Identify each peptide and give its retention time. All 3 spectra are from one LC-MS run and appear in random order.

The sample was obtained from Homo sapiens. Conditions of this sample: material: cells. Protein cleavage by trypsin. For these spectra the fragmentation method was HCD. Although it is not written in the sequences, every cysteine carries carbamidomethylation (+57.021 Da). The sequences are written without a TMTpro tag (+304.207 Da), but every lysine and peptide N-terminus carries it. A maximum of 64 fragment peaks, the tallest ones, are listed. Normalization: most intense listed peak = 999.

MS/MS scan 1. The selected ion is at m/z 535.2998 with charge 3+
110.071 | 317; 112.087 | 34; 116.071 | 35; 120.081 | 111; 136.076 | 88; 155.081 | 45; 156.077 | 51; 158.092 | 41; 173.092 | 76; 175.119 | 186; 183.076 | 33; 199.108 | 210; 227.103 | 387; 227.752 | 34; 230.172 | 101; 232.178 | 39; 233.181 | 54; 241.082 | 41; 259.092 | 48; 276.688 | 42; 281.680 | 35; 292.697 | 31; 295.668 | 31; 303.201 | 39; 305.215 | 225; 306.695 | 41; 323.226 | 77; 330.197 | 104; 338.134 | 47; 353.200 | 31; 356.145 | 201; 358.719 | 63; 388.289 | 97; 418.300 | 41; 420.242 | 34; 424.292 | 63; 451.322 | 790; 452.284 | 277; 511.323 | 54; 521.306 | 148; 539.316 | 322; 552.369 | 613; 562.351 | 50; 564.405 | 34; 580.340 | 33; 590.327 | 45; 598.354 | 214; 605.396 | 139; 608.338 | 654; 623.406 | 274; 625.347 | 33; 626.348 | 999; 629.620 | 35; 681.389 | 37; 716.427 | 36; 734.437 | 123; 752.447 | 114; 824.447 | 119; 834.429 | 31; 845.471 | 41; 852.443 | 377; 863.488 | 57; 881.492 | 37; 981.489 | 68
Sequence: FSSPEEATK - 99%
Explained peaks: 626.348 (b3), 451.322 (y1), 608.338 (b3-H2O), 552.369 (y2), 227.103 (int. PE), 852.443 (b5), 539.316 (b2), 452.284 (b1), 623.406 (y3), 305.215 (tag ion), 598.354 (a3), 199.108 (int. PE-CO), 356.145 (int. PEE), 521.306 (b2-H2O), 605.396 (y3-H2O), 734.437 (y4-H2O), 824.447 (a5), 752.447 (y4), 120.081 (Imm-F), 173.092 (int. AT), 981.489 (b6), 424.292 (a1), 863.488 (y5-H2O), 511.323 (a2), 259.092 (int. EE), 338.134 (int. PEE-H2O), 155.081 (int. AT-H2O), 276.688 (y2^2), 241.082 (int. EE-H2O), 303.201 (y3-H2O^2), 881.492 (y5), 834.429 (b5-H2O)
Elution time: 29.7 minutes

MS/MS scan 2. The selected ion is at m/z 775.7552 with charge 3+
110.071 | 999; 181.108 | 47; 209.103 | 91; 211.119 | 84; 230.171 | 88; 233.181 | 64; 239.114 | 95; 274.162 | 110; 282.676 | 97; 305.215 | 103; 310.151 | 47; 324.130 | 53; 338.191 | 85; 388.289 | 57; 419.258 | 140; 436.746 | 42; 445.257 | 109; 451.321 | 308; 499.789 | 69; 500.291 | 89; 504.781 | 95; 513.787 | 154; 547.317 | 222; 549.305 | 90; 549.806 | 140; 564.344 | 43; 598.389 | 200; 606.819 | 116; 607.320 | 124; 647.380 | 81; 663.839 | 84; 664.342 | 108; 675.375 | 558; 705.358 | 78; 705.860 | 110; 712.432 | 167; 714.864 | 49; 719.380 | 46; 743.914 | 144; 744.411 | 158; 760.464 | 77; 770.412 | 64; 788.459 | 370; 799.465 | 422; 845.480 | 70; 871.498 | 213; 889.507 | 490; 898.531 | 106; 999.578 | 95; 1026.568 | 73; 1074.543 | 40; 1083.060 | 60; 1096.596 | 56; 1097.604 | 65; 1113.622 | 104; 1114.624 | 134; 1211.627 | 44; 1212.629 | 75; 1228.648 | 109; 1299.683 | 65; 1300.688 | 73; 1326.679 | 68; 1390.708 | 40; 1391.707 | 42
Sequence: NQQITHAN[Deamidated]NTVSNFK - 99%
Explained peaks: 110.071 (Imm-H), 675.375 (b3), 889.507 (b5), 799.465 (y4), 788.459 (b4), 451.321 (y1), 547.317 (b2), 871.498 (b5-H2O), 598.389 (y2), 712.432 (y3), 513.787 (b6^2), 419.258 (b1), 1114.624 (y7 iso1), 607.320 (b8^2 iso1), 606.819 (b8^2), 705.860 (b10-H2O^2 iso1), 1228.648 (y8), 664.342 (b9^2 iso1), 898.531 (y5), 1113.622 (y7), 305.215 (tag ion), 504.781 (b6-H2O^2), 999.578 (y6), 239.114 (int. TH), 209.103 (int. HA), 549.305 (b7^2), 500.291 (y6^2), 663.839 (b9^2), 211.119 (int. TH-CO), 647.380 (a3), 705.358 (b10-H2O^2), 760.464 (a4), 1212.629 (b8), 1300.688 (y9 iso1), 1026.568 (b6), 1326.679 (b9), 1299.683 (y9), 1097.604 (b7), 1096.596 (y7-NH3), 324.130 (int. HAN[Deamidated]), 181.108 (int. HA-CO), 310.151 (int. THA), 1211.627 (y8-NH3)
Elution time: 29.5 minutes

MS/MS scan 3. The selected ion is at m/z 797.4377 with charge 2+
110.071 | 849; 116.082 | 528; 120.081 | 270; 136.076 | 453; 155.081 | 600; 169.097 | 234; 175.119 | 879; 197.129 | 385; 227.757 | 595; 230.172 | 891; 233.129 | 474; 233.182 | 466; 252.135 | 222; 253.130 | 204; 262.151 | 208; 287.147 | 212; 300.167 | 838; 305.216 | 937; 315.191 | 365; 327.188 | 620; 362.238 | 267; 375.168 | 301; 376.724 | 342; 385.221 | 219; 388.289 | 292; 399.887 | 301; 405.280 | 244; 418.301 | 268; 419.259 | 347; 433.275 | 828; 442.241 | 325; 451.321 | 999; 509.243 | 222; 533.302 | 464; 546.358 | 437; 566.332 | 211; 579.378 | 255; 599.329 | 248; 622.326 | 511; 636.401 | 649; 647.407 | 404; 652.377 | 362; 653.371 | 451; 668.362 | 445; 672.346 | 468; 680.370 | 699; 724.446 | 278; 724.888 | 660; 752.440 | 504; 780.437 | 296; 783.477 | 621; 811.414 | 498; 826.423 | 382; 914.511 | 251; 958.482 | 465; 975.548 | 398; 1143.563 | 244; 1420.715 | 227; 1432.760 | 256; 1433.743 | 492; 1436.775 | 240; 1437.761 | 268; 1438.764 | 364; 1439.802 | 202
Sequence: NNFMFGQK - 99%
Explained peaks: 451.321 (y1), 305.216 (tag ion), 680.370 (b3), 636.401 (y3), 783.477 (y4), 811.414 (b4), 958.482 (b5), 533.302 (b2), 652.377 (a3), 419.259 (b1), 120.081 (Imm-F), 579.378 (y2), 914.511 (y5), 1143.563 (b7)
Elution time: 49.7 minutes